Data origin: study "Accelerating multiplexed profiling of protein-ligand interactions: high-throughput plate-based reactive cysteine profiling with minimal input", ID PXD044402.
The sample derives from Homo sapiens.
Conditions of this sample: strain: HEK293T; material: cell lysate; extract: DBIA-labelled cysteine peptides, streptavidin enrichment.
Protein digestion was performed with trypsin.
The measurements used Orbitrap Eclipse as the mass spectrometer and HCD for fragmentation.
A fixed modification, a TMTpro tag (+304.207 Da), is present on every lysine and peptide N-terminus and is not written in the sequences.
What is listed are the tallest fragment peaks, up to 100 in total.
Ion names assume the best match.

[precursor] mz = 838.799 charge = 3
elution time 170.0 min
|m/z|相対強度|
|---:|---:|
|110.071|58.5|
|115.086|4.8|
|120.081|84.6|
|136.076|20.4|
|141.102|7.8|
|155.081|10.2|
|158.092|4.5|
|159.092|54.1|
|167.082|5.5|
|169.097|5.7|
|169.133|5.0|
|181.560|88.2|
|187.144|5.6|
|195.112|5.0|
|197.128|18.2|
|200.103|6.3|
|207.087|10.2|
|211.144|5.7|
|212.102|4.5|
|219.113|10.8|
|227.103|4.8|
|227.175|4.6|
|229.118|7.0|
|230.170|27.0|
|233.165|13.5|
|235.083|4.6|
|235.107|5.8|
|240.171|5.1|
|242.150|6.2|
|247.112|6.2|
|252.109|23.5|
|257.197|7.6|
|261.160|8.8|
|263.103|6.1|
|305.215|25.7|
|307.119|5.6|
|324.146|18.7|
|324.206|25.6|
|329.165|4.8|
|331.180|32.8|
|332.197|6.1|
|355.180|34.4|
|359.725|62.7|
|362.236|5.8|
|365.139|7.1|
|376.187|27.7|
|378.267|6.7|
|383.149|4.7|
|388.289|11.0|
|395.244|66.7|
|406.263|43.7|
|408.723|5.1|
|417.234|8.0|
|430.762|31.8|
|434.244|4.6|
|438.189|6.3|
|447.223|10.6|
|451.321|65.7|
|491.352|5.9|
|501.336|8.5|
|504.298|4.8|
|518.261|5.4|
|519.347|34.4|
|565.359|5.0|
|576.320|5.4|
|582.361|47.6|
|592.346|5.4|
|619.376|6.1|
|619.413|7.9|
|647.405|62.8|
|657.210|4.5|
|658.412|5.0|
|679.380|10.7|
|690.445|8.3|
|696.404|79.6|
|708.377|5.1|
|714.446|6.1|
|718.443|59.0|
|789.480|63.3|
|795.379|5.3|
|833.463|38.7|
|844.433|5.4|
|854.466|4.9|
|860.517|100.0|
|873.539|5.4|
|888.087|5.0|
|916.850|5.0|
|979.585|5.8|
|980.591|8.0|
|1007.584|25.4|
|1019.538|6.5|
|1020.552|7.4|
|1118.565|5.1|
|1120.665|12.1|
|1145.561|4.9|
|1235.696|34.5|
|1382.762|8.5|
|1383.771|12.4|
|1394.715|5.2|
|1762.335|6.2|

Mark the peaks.
451.32 y1 +K
582.36 y2 +M
696.40 y3 +N
833.46 y4 +H
417.23 y4++
1019.54 y5 +W
1394.72 y8 +DFL
406.26 b1 +T
519.35 b2 +L
647.41 b3 +Q
718.44 b4 +A
789.48 b5 +A
860.52 b6 +A
1007.58 b7 +F
1120.67 b8 +L
1235.70 b9 +D
1382.76 b10 +F
679.38 y3-NH3
408.72 y4-NH3++
501.34 b2-H2O
378.27 a1
491.35 a2
619.41 a3
690.45 a4
979.59 a7
200.10 int. QA
219.11 int. AF
229.12 int. LD
233.17 int. FL-CO
235.11 int. DF-CO
242.15 int. LQ
252.11 int. HN
261.16 int. FL
263.10 int. DF
324.15 int. WH
332.20 int. AFL
376.19 int. FLD
383.15 int. HNM
438.19 int. WHN
447.22 int. AFLD
110.07 imm H
120.08 imm F
159.09 imm W
305.22 whole tag
1020.55 y5 isotope
1383.77 b10 isotope

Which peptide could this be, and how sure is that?
#1 TLQAAAFLDFLWHNMK (very strong)

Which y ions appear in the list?
y1, y2, y3, y4, y5 and y8.

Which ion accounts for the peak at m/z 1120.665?
Ion: b8. m/z: 1120.665. Corresponds to the first 8 residues (TLQAAAFL), charge 1+.